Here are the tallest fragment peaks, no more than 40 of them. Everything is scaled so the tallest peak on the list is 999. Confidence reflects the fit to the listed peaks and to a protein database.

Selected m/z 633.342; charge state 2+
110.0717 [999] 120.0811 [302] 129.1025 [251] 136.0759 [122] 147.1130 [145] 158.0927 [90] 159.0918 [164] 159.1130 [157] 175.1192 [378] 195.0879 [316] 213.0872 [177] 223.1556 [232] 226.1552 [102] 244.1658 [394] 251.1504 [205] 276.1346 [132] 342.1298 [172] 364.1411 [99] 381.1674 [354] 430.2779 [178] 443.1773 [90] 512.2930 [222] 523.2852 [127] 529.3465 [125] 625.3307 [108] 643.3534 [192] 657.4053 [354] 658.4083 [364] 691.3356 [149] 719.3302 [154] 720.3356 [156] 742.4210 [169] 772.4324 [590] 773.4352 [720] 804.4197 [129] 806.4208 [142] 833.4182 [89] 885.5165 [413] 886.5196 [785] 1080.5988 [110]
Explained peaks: 110.07 = imm. H, 158.09 = y1-NH3, 159.09 = imm. W, 175.12 = y1, 381.17 = b3, 430.28 = y4, 529.35 = y5, 657.41 = y6, 719.33 = b6-H2O, 772.43 = y7, 885.52 = y8
Potential peptides:
* WGHLDQVAALR (confidence 0.99)
Modified residues: none; Chemical formula: C57H88N18O15; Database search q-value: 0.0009; Measured neutral mass: 1264.669 Da; Residues the ladder does not order: W1-H3, A8-L10

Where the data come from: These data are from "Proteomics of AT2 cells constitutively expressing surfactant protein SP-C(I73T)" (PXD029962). Organism(s): Mus musculus. Sample conditions: strain: C57BL/6J; material: isolated lung alveolar type 2 cells; genotype: wild type (WT/CreERT). The proteins underwent trypsin digestion. Spectra were recorded on Q Exactive HF using HCD fragmentation.